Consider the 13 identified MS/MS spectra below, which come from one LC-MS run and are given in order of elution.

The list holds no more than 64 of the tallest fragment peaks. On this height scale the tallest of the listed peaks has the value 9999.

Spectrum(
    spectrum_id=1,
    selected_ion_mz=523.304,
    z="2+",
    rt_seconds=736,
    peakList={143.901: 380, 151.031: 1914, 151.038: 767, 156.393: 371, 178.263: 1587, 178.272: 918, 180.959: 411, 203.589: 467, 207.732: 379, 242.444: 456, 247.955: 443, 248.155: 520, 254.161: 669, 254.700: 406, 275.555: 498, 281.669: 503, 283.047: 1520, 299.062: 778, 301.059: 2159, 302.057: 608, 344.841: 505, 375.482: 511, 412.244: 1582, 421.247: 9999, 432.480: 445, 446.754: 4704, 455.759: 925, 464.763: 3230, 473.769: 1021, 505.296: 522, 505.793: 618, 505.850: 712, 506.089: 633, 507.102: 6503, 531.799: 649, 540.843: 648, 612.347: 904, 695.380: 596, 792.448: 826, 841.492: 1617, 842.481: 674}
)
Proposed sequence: RPKTETKSV (prob. 0.95)
PTMs: none; Share of listed intensity explained: 38%
Peaks accounted for: [(254.161, "b2"), (412.244, "b7-H2O^2"), (421.247, "b7^2"), (455.759, "b8-H2O^2"), (464.763, "b8^2"), (612.347, "b5"), (695.380, "b6-H2O"), (792.448, "y7"), (841.492, "b7")]

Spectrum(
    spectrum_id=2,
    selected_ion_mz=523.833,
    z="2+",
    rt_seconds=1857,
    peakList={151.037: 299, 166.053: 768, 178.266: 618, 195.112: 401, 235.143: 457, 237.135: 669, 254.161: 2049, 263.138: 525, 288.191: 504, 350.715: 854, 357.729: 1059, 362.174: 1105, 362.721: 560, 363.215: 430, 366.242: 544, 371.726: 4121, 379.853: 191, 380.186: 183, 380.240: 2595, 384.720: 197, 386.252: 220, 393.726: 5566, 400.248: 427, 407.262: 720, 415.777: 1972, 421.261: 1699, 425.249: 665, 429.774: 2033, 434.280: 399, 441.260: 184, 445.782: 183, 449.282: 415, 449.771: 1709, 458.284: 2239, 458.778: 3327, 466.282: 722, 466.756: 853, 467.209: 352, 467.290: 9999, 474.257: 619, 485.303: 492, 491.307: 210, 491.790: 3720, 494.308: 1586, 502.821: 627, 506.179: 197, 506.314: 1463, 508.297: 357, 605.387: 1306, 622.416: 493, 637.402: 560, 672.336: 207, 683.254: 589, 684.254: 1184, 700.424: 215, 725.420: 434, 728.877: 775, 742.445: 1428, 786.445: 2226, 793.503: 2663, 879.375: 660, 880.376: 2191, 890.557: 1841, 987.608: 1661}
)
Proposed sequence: RPRIVHVGL (prob. 0.99)
PTMs: none; Share of listed intensity explained: 36%
Peaks accounted for: [(237.135, "b2-NH3"), (254.161, "b2"), (288.191, "y3"), (371.726, "b6-NH3^2"), (380.240, "b6^2"), (421.261, "b7-NH3^2"), (425.249, "y4"), (429.774, "b7^2"), (445.782, "y8^2"), (449.282, "b8-H2O^2"), (449.771, "b8-NH3^2"), (458.284, "b8^2"), (506.314, "b4-NH3"), (605.387, "b5-NH3"), (622.416, "b5"), (637.402, "y6"), (742.445, "b6-NH3"), (793.503, "y7"), (890.557, "y8")]

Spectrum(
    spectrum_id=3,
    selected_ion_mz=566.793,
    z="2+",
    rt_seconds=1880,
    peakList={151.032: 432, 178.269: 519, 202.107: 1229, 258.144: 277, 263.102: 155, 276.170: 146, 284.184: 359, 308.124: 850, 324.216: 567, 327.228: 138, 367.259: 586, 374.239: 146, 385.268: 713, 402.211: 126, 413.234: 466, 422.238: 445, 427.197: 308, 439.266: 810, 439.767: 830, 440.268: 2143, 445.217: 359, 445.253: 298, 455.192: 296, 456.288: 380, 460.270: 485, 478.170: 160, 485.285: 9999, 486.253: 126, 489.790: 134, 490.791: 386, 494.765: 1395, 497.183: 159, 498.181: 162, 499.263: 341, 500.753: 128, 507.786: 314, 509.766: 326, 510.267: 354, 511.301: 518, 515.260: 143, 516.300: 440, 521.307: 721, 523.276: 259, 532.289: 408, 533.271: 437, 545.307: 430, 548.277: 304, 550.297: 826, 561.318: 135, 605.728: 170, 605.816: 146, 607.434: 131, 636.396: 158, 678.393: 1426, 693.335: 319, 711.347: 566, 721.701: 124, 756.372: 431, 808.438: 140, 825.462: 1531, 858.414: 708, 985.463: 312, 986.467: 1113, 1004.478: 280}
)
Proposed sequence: SGYFKQFQK (prob. 0.99)
PTMs: none; Share of listed intensity explained: 30%
Peaks accounted for: [(258.144, "y2-NH3"), (308.124, "b3"), (413.234, "y6^2"), (422.238, "y3"), (427.197, "a4"), (455.192, "b4"), (486.253, "y7-NH3^2"), (494.765, "y7^2"), (523.276, "y8^2"), (532.289, "y4-H2O"), (533.271, "y4-NH3"), (550.297, "y4"), (678.393, "y5"), (693.335, "b6-H2O"), (711.347, "b6"), (808.438, "y6-NH3"), (825.462, "y6"), (858.414, "b7"), (986.467, "b8")]

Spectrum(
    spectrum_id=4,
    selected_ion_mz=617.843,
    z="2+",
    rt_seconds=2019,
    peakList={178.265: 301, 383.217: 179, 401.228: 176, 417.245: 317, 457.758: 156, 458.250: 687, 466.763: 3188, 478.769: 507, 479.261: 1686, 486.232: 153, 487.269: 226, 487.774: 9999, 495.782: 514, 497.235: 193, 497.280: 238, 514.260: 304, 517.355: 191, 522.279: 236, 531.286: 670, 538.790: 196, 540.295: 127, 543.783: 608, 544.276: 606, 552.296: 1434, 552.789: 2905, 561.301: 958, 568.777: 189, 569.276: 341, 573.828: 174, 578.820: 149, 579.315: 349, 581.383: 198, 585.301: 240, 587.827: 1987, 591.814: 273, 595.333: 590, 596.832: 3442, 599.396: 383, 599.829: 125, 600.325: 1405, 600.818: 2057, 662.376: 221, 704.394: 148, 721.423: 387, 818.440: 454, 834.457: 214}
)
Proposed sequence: FPRFRNREL (prob. 0.99)
PTMs: none; Share of listed intensity explained: 44%
Peaks accounted for: [(383.217, "b3-H2O"), (401.228, "b3"), (417.245, "y3"), (478.769, "b7-H2O^2"), (479.261, "b7-NH3^2"), (487.269, "y7-NH3^2"), (487.774, "b7^2"), (495.782, "y7^2"), (514.260, "y4-NH3"), (531.286, "y4"), (543.783, "b8-NH3^2"), (552.296, "b8^2"), (704.394, "b5"), (818.440, "b6"), (834.457, "y6")]

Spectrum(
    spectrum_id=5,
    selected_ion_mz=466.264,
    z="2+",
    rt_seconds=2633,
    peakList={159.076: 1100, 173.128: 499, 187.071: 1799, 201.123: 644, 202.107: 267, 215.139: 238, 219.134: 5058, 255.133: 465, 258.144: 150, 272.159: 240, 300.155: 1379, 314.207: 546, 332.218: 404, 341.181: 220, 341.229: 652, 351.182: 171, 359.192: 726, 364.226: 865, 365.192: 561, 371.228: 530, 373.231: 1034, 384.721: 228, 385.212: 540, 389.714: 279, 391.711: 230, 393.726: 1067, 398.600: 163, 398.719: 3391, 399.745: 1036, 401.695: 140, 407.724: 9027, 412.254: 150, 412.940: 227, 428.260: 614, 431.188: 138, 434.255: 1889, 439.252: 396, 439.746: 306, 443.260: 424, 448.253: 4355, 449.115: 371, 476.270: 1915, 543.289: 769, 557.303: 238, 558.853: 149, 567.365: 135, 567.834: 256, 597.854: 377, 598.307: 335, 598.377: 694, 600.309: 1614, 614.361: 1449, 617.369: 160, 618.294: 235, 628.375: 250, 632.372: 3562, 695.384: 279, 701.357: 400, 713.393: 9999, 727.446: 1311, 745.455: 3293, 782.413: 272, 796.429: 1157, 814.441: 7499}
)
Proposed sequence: DALRSGLTV (prob. 0.99)
PTMs: none; Share of listed intensity explained: 79%
Peaks accounted for: [(159.076, "a2"), (187.071, "b2"), (201.123, "y2-H2O"), (215.139, "LT internal"), (219.134, "y2"), (258.144, "SGL internal"), (272.159, "a3"), (300.155, "b3"), (314.207, "y3-H2O"), (332.218, "y3"), (341.229, "ALR internal"), (359.192, "SGLT internal"), (364.226, "y7-H2O^2"), (371.228, "y4-H2O"), (373.231, "y7^2"), (398.719, "b8-H2O^2"), (399.745, "y8-H2O^2"), (407.724, "b8^2"), (428.260, "ALRS internal"), (476.270, "y5"), (543.289, "b5"), (600.309, "b6"), (614.361, "y6-H2O"), (632.372, "y6"), (695.384, "b7-H2O"), (713.393, "b7"), (727.446, "y7-H2O"), (745.455, "y7"), (796.429, "b8-H2O"), (814.441, "b8")]

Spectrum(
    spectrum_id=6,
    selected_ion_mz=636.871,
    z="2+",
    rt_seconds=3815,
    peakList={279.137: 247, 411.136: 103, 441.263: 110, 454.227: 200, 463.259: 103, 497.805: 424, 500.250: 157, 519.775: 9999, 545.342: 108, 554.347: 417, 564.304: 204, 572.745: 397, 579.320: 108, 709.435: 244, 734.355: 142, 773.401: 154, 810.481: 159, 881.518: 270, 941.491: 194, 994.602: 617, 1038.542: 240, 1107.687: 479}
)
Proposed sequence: APRTVALTALLM[Oxidation] (prob. 0.90)
PTMs: oxidation on M12; Share of listed intensity explained: 23%
Peaks accounted for: [(279.137, "y2"), (441.263, "b9^2"), (463.259, "y4"), (497.805, "b10^2"), (545.342, "b11-H2O^2"), (554.347, "b11^2"), (564.304, "y5"), (579.320, "b6-NH3"), (709.435, "b7"), (810.481, "b8"), (881.518, "b9"), (994.602, "b10"), (1107.687, "b11")]

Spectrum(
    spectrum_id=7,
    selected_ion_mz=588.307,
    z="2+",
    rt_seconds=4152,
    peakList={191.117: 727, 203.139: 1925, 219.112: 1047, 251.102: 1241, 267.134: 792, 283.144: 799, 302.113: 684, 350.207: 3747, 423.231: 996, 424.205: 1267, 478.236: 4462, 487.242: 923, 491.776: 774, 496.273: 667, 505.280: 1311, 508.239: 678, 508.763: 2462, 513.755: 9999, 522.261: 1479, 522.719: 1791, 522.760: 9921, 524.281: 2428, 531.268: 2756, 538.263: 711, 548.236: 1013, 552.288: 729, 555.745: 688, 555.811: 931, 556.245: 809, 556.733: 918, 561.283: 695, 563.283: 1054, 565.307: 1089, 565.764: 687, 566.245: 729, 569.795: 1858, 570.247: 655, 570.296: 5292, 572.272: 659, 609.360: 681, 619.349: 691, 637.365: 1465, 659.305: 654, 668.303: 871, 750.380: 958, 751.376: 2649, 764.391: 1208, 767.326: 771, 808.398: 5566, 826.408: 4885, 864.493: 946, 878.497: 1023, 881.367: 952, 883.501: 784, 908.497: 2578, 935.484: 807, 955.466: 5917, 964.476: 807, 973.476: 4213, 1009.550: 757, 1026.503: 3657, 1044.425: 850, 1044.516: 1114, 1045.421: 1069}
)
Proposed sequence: EYTRYLFAL (prob. 0.98)
PTMs: none; Share of listed intensity explained: 50%
Peaks accounted for: [(191.117, "FA-CO internal"), (203.139, "y2"), (219.112, "FA internal"), (350.207, "y3"), (478.236, "b7-H2O^2"), (487.242, "b7^2"), (513.755, "b8-H2O^2"), (522.760, "b8^2"), (808.398, "b6-H2O"), (826.408, "b6"), (883.501, "y7"), (955.466, "b7-H2O"), (973.476, "b7"), (1026.503, "b8-H2O"), (1044.516, "b8")]

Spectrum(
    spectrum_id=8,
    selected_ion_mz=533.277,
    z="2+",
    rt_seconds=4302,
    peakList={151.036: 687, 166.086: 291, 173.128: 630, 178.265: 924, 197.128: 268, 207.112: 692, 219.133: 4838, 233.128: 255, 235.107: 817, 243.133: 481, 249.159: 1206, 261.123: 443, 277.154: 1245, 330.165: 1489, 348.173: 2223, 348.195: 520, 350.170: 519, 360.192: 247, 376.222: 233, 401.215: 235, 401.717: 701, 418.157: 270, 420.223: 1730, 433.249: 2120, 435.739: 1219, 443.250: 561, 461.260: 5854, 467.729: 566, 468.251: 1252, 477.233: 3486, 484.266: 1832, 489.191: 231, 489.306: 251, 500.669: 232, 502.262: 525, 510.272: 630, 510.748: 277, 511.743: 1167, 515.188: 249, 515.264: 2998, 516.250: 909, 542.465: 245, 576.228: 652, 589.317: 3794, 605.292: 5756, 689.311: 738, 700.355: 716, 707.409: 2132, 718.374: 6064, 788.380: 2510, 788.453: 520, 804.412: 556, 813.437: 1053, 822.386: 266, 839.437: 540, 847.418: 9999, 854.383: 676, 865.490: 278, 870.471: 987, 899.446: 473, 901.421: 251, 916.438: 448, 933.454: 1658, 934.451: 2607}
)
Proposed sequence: AYLEQLESL (prob. 0.99)
PTMs: none; Share of listed intensity explained: 60%
Peaks accounted for: [(207.112, "a2"), (219.133, "y2"), (235.107, "b2"), (243.133, "LE internal"), (249.159, "YL-CO internal"), (277.154, "YL internal"), (330.165, "y3-H2O"), (348.173, "y3"), (348.195, "b3"), (443.250, "y4-H2O"), (461.260, "y4"), (477.233, "b4"), (589.317, "y5"), (605.292, "b5"), (718.374, "b6"), (813.437, "y7-H2O"), (847.418, "b7"), (916.438, "b8-H2O"), (934.451, "b8")]

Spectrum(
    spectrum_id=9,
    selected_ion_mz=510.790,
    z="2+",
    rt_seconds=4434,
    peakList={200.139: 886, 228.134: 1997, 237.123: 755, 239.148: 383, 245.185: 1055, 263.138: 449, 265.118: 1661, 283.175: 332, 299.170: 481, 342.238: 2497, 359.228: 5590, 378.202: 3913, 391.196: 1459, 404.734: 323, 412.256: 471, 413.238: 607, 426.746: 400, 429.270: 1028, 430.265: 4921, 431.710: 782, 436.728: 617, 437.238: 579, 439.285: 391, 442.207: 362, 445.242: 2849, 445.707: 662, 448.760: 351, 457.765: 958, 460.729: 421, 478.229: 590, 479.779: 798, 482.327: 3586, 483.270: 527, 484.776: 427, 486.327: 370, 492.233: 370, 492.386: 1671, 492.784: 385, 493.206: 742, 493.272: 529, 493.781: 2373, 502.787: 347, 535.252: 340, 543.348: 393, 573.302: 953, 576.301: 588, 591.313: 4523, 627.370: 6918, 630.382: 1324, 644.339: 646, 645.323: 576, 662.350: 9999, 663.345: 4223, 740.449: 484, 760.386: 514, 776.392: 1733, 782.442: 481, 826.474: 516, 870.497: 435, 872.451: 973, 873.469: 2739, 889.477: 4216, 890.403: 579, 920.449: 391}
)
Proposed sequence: VYQSLANLI (prob. 0.99)
PTMs: none; Share of listed intensity explained: 47%
Peaks accounted for: [(200.139, "NL-CO internal"), (228.134, "NL internal"), (245.185, "y2"), (263.138, "b2"), (299.170, "LAN internal"), (359.228, "y3"), (391.196, "b3"), (412.256, "y4-H2O"), (413.238, "y4-NH3"), (430.265, "y4"), (478.229, "b4"), (543.348, "y5"), (573.302, "b5-H2O"), (591.313, "b5"), (630.382, "y6"), (644.339, "b6-H2O"), (645.323, "b6-NH3"), (662.350, "b6"), (776.392, "b7"), (872.451, "b8-NH3"), (889.477, "b8")]

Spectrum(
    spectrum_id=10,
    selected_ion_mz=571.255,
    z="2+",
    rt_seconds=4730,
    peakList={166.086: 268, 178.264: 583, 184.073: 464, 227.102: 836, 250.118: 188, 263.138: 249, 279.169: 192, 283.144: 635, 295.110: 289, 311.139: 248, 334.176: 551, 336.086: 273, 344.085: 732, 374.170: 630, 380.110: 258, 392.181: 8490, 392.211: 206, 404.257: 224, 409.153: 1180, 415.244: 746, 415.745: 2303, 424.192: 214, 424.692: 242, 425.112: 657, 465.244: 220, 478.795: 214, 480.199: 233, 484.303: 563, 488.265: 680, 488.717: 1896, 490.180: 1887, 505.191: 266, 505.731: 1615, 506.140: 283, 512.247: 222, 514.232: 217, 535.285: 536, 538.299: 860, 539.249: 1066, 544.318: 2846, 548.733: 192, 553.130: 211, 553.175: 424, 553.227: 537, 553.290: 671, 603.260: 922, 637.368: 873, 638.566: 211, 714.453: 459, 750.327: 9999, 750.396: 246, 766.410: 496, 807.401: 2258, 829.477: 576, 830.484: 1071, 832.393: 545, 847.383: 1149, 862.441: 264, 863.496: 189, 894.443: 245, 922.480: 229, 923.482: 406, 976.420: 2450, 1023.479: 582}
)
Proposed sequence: FM[Oxidation]PPNFPEF (prob. 0.99)
PTMs: oxidation on M2; Share of listed intensity explained: 44%
Peaks accounted for: [(166.086, "y1"), (227.102, "PE internal"), (295.110, "b2"), (374.170, "y3-H2O"), (392.181, "y3"), (539.249, "y4"), (603.260, "b5"), (750.327, "b6"), (847.383, "b7"), (976.420, "b8")]

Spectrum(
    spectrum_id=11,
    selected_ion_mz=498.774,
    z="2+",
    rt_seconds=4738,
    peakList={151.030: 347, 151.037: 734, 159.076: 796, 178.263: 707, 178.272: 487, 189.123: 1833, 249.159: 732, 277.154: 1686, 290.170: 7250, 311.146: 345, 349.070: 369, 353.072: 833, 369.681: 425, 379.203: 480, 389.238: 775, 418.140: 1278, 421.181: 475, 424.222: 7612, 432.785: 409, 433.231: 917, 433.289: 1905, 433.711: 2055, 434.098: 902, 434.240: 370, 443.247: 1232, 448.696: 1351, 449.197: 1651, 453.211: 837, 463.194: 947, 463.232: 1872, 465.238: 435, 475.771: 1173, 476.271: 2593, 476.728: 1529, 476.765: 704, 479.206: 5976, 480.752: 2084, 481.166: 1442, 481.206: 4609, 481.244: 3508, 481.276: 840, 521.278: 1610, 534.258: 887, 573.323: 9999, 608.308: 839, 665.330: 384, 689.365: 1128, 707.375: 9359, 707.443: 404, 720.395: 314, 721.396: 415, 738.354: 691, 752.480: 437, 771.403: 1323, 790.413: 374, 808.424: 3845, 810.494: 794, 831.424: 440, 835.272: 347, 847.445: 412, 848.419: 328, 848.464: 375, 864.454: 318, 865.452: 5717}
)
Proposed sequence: IYFPSVTGI (prob. 0.99)
PTMs: none; Share of listed intensity explained: 53%
Peaks accounted for: [(159.076, "TG internal"), (189.123, "y2"), (249.159, "a2"), (277.154, "b2"), (290.170, "y3"), (389.238, "y4"), (424.222, "b3"), (476.271, "y5"), (521.278, "b4"), (573.323, "y6"), (608.308, "b5"), (689.365, "b6-H2O"), (707.375, "b6"), (720.395, "y7"), (790.413, "b7-H2O"), (808.424, "b7"), (847.445, "b8-H2O"), (865.452, "b8")]

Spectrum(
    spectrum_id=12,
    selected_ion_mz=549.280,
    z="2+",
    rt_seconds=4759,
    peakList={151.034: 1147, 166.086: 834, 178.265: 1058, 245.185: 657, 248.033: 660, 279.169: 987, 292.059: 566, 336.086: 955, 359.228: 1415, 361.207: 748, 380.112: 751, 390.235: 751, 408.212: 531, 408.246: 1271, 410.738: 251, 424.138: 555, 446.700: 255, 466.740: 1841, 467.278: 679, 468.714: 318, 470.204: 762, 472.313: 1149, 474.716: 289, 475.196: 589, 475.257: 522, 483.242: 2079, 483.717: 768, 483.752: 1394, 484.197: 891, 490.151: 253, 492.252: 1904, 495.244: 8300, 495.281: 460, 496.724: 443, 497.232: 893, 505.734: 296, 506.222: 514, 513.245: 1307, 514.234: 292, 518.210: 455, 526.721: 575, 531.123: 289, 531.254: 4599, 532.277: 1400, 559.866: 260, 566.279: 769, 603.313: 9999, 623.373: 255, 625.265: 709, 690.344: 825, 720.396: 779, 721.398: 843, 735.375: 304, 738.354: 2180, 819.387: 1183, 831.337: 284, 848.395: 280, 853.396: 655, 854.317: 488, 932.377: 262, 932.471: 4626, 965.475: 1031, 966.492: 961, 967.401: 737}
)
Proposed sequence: PYASLASELF (prob. 0.99)
PTMs: none; Share of listed intensity explained: 40%
Peaks accounted for: [(166.086, "y1"), (279.169, "y2"), (408.212, "y3"), (495.244, "y4"), (532.277, "b5"), (566.279, "y5"), (603.313, "b6"), (690.344, "b7"), (819.387, "b8"), (932.471, "b9")]

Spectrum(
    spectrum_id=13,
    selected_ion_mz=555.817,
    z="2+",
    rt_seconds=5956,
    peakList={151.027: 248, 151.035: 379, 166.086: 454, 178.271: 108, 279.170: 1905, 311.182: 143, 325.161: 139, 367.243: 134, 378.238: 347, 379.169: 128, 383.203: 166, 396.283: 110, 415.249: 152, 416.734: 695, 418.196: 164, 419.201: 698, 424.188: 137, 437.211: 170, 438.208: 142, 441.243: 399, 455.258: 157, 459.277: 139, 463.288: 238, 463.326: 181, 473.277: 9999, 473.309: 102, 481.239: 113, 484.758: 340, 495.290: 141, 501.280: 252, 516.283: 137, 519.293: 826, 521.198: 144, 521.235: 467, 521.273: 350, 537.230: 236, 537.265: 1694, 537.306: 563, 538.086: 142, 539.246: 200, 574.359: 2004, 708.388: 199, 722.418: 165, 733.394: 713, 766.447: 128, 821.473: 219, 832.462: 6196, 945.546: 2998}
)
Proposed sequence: M[Oxidation]YIIPVVLF (prob. 0.99)
PTMs: oxidation on M1; Share of listed intensity explained: 69%
Peaks accounted for: [(166.086, "y1"), (279.170, "y2"), (378.238, "y3"), (424.188, "b3"), (473.277, "b4-CH4SO"), (574.359, "y5"), (733.394, "b6"), (832.462, "b7"), (945.546, "b8")]

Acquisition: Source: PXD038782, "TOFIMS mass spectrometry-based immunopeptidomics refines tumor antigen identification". Species of origin: Homo sapiens. The study implements ion mobility timsTOF mass spectrometry for immunopeptidomics of HLA-presented peptides and compares it with orbitrap-based immunopeptidomics on benign and malignant primary samples of solid tissue and hematological origin. Benign tissue immunopeptidomes were used to build reference databases and to identify tumor antigens. HLA class I and II immunoaffinity purification (W6/32, Tü39, L243); peptides analysed in technical replicates on nanoElute-timsTOF Pro in PASEF mode with CID, or on Ultimate 3000-Orbitrap Fusion Lumos with CID/HCD, 90 min gradient. The sample: extract: HLA ligand immunoaffinity purification; method: Orbitrap Fusion Lumos DDA. Measurement was carried out with no protease digestion. For these spectra the fragmentation method was CID.